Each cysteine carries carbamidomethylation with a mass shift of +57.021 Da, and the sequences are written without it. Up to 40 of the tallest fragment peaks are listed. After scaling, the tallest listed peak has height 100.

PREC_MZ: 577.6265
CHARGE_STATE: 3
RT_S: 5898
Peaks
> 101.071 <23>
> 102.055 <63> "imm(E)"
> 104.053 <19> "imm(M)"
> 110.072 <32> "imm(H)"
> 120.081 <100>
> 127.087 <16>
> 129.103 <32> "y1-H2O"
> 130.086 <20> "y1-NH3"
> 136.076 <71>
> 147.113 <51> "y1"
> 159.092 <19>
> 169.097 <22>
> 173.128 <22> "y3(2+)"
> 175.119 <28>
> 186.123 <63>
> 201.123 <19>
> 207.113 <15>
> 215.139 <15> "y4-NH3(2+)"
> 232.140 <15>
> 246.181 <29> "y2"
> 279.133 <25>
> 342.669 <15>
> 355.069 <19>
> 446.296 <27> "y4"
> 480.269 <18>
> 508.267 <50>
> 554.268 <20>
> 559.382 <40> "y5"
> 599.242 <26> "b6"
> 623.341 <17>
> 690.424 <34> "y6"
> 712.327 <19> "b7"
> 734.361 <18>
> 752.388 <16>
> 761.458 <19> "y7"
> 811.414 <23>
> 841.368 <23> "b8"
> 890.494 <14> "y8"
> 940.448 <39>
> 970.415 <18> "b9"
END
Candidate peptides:
- SETHGSLEEAMLTVVK | high, 99%
Modified residues: none; Molecular formula: C73H123N19O27S; Cleavages seen: 10 of 15; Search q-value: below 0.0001

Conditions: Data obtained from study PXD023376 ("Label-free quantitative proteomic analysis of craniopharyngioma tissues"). Material from Homo sapiens was analysed. Recorded for this sample: material: tumor tissue; clinical group: papillary craniopharyngioma. Digestion protease: trypsin. Instrument used: Q Exactive Plus. Fragmentation used: HCD.